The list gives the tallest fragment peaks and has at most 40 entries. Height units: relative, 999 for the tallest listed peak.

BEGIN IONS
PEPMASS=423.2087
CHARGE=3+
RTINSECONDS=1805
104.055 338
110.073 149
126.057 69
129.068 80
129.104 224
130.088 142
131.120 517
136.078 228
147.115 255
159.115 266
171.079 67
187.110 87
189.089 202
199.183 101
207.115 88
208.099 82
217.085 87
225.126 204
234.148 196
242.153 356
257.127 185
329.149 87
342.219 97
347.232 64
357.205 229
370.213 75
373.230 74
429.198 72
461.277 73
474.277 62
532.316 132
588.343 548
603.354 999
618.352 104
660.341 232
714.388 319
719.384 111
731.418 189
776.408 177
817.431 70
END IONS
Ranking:
- SEYAAEHGYIK (confidence 0.90)
PTMs: none; Chemical formula: C57H82N14O19; Precursor error: +12.8 ppm; Share of listed intensity explained: 15%; Measured neutral mass: 1266.604 Da
Assigned peaks:
110.073	Imm-H
130.088	y1-NH3
136.078	Imm-Y
147.115	y1
189.089	a2
217.085	b2
817.431	y7

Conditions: Experimental condition: material: bacterial cells; medium: meat simulation medium; time: exponential growth phase. Digestion of the proteins employed trypsin. MS/MS on Q Exactive HF-X, fragmentation by HCD.